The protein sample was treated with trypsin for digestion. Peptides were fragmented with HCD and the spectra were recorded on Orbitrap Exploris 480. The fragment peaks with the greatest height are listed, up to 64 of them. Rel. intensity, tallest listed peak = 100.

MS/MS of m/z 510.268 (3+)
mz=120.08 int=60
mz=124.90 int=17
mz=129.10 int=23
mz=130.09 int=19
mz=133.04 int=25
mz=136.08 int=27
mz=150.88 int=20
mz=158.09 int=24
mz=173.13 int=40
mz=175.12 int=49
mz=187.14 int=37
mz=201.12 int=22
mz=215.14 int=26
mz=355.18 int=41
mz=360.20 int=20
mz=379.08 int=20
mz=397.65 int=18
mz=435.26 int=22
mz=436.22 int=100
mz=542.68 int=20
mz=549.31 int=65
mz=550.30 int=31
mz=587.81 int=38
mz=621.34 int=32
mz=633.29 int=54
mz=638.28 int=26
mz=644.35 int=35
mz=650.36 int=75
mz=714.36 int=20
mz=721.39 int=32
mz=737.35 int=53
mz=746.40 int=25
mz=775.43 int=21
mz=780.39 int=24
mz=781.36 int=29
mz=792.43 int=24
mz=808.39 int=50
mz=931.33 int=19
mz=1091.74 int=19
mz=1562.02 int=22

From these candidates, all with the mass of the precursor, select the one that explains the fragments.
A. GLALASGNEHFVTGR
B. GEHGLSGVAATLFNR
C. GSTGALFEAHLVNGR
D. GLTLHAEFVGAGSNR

B, i.e. GEHGLSGVAATLFNR. The b and y ions that match come to 1 for A, 9 for B, 1 for C and 1 for D.

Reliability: confident
Fragment ions:
436.22  y3
650.36  y5
549.31  y4
120.08  immonium F
737.35  b8
808.39  b9
175.12  y1
173.13  LS-CO internal
187.14  TL-CO internal
721.39  y6
638.28  b7
215.14  TL internal
780.39  a9
158.09  y1-NH3
792.43  y7
201.12  LS internal